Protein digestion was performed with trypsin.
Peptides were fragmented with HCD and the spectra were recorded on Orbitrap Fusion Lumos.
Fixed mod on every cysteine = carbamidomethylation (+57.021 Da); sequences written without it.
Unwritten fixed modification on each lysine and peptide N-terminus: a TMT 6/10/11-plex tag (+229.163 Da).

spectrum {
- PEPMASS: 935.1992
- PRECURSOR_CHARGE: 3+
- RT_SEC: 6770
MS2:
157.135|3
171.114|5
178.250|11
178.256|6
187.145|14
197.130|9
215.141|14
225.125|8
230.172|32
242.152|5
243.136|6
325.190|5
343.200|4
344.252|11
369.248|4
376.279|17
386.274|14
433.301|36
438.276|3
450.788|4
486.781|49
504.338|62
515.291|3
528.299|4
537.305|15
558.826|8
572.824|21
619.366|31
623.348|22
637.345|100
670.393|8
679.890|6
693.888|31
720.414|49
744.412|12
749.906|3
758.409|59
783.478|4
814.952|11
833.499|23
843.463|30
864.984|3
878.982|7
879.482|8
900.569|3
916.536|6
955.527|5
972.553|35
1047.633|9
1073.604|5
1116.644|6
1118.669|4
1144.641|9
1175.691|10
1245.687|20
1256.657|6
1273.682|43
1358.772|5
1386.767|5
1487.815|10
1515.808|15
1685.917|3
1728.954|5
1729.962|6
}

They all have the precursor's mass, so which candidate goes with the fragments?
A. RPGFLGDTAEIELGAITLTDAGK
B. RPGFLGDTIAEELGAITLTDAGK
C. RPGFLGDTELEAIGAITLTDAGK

Answer A: RPGFLGDTAEIELGAITLTDAGK. Ion matches (b and y): 26 for A, 22 for B and 20 for C.

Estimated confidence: almost certain
Assignments: [(171.114, "int LG"), (187.145, "int IT-CO"), (197.130, "int IT-H2O"), (215.141, "int IT"), (225.125, "int EI-H2O"), (230.172, "whole tag"), (242.152, "int LGA"), (243.136, "int EI"), (343.200, "int GAIT"), (376.279, "y1"), (386.274, "b1"), (433.301, "y2"), (486.781, "b7++"), (504.338, "y3"), (528.299, "b8-H2O++"), (537.305, "b8++"), (572.824, "b9++"), (619.366, "y4"), (637.345, "b10++"), (670.393, "b4-NH3"), (693.888, "b11++"), (720.414, "y5"), (758.409, "b12++"), (783.478, "b5-NH3"), (814.952, "b13++"), (833.499, "y6"), (843.463, "b14++"), (878.982, "b15++"), (879.482, "b15++ iso1"), (916.536, "y7-H2O"), (955.527, "b7-NH3"), (972.553, "b7"), (1047.633, "y8"), (1073.604, "b8"), (1116.644, "a9"), (1118.669, "y9"), (1144.641, "b9"), (1175.691, "y10"), (1245.687, "a10"), (1256.657, "b10-NH3"), (1273.682, "b10"), (1358.772, "a11"), (1386.767, "b11"), (1487.815, "a12"), (1515.808, "b12"), (1685.917, "b14")]